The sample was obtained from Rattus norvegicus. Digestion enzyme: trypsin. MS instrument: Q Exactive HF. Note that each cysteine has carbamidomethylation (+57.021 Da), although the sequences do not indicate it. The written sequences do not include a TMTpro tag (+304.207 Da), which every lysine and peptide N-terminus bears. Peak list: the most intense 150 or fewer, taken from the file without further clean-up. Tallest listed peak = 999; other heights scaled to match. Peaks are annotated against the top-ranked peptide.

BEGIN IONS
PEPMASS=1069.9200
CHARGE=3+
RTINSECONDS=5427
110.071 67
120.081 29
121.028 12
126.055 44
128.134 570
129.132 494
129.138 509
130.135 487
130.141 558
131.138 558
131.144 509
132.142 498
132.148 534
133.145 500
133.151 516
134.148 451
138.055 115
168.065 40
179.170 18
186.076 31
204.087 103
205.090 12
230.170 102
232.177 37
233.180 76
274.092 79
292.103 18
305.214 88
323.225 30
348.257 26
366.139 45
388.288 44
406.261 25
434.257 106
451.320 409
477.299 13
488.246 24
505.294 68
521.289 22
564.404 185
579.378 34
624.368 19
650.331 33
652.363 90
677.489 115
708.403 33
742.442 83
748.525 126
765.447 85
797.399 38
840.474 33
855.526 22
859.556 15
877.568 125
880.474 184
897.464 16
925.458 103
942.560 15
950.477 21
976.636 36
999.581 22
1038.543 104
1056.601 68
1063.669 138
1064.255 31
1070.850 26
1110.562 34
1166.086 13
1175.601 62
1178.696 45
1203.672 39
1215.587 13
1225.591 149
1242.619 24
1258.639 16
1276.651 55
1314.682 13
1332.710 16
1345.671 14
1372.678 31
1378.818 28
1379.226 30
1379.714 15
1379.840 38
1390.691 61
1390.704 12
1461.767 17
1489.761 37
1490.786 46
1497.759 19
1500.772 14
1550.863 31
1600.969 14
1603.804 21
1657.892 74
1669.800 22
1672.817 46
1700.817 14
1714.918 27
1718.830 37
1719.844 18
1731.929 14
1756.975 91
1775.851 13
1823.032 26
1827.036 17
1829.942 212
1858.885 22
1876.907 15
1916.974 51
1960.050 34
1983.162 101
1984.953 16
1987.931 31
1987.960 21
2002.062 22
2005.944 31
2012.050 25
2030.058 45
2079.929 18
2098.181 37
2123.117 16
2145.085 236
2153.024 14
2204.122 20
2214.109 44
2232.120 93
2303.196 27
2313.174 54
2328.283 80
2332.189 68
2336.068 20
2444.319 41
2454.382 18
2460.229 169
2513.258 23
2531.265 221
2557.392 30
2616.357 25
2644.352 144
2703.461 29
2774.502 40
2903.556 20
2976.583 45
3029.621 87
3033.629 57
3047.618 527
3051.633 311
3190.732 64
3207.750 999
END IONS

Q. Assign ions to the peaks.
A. precursor at 3207.750, reporter at 128.134, reporter at 131.138, reporter at 130.141, reporter at 132.148, reporter at 133.151, reporter at 129.138, reporter at 131.144, reporter at 133.145, reporter at 132.142, reporter at 129.132, reporter at 130.135, reporter at 134.148, y1 at 451.320, b14 at 2145.085, b18 at 2531.265, b11 at 1829.942, y2 at 564.404, b5 at 880.474, b17 at 2460.229, b8 at 1225.591, b19 at 2644.352, y7 at 1063.669, y4 at 748.525, y5 at 877.568, y3 at 677.489, b1 at 434.257, y13 at 1983.162, b15 at 2232.120, b3 at 652.363, whole tag at 305.214, b4 at 765.447, y16 at 2328.283, b9 at 1657.892, b2 at 505.294, b16-H2O at 2313.174, b12 at 1916.974, b13 at 2030.058, y8 at 1178.696, b15-H2O at 2214.109, y20 at 2774.502, y14 at 2098.181, y6 at 976.636, b7 at 1110.562, y12 at 1550.863, b20++ at 1379.226, y19 at 2703.461, F immonium at 120.081, y10 at 1378.818, b10 at 1714.918, a19 at 2616.357, a1 at 406.261, b13-H2O at 2012.050, b18-H2O at 2513.258, a13 at 2002.062, b12-NH3++ at 950.477, a15 at 2204.122, a3 at 624.368, y5-H2O at 859.556, a2 at 477.299

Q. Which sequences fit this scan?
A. EAFLN[Deamidated]TEDKGDSLDSVEALIK (99%)

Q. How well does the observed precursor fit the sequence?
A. +0.1 ppm, based on a calculated m/z of 1069.9199.